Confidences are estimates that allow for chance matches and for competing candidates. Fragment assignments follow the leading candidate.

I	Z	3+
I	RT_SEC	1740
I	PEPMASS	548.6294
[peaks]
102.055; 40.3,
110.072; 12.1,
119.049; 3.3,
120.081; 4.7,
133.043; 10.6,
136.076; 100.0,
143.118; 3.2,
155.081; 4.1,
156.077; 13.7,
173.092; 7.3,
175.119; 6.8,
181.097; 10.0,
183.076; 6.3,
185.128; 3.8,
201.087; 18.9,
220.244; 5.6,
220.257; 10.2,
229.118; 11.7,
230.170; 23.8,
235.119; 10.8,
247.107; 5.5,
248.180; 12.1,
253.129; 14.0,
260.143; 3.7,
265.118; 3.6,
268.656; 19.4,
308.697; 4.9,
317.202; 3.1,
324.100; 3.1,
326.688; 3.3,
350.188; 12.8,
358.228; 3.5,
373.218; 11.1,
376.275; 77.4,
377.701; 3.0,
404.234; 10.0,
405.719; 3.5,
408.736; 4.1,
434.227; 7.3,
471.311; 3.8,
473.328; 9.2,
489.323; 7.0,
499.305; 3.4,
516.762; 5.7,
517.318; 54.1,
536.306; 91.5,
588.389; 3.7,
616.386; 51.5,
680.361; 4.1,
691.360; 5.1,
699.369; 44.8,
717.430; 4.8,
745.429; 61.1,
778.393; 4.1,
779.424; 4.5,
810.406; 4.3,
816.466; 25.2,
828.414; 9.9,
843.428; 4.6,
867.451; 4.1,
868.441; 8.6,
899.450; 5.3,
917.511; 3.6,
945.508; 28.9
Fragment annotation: 376.28 [y1+], 536.31 [y2+], 268.66 [y2++], 699.37 [y3+], 350.19 [y3++], 828.41 [y4+], 899.45 [y5+], 317.20 [b1+], 404.23 [b2+], 517.32 [b3+], 616.39 [b4+], 745.43 [b5+], 816.47 [b6+], 945.51 [b7+], 260.14 [y2-NH3++], 810.41 [y4-H2O+], 499.31 [b3-H2O+], 489.32 [a3+], 588.39 [a4+], 717.43 [a5+], 917.51 [a7+], 173.09 [int(EA-CO)], 183.08 [int(EA-H2O)], 201.09 [int(EA)], 229.12 [int(VE)], 324.10 [int(YC[+57.0215])], 102.06 [E immonium], 133.04 [C(cam) immonium], 136.08 [Y immonium], 230.17 [whole tag]
Suggested sequence: [+229.1629]-SSIVEAEYC[+57.0215]K[+229.1629] (prob. 99%)
Modified residues: a TMT 6/10/11-plex tag on the N-terminus, carbamidomethylation on C9 and a TMT 6/10/11-plex tag on K10 | Molecular formula: C66[13C]8H120N14[15N]2O23S | Error: +1.3 ppm | Backbone bonds with an ion: 9 of 9 | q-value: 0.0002 | Protein: Glyceraldehyde-3-phosphate dehydrogenase (gap, A0A6P1ZJK8) | Position in protein: 294-303 | Taxon: Oceanidesulfovibrio marinus

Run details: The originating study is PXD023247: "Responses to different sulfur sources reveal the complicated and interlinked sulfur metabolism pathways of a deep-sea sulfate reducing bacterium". The sample under study is from Oceanidesulfovibrio marinus. Sample conditions: run type: fraction series; strain: CS1; material: cells. Digestion was done with trypsin. Instrument: Q Exactive Plus (fragmentation by HCD).